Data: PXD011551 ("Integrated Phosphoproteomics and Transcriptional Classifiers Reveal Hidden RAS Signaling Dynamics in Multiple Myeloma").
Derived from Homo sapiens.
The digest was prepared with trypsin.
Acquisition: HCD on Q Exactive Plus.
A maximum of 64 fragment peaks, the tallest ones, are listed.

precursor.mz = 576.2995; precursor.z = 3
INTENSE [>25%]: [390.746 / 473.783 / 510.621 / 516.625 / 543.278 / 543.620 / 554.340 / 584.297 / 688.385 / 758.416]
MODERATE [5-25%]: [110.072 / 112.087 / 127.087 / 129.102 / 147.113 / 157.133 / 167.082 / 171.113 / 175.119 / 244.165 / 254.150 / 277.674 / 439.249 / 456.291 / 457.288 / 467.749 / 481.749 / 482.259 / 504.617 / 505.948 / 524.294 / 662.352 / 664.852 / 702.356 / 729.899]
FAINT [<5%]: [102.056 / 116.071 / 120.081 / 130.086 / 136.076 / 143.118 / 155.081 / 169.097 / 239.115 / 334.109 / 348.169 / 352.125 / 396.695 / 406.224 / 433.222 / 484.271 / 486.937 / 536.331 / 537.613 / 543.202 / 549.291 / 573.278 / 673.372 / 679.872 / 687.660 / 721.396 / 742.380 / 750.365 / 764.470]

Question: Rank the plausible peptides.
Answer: IGT(+79.97)PTRPC(+57.02)PLPPGKR
Estimated confidence: 0.99

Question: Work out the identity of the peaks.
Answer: 175.12 is y1, 457.29 is y4, 554.34 is y5, 277.67 is y5++, 764.47 is y7, 688.39 is y12++, 171.11 is b2, 352.13 is b3, 679.87 is y12-NH3++, 729.90 is y13-H3PO4++, 758.42 is y14-H3PO4++, 254.15 is b3-H3PO4, 433.22 is b8-H3PO4++, 481.75 is b9-H3PO4++, 143.12 is a2, 112.09 is Imm-R-NH3

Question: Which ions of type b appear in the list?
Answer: b2 and b3.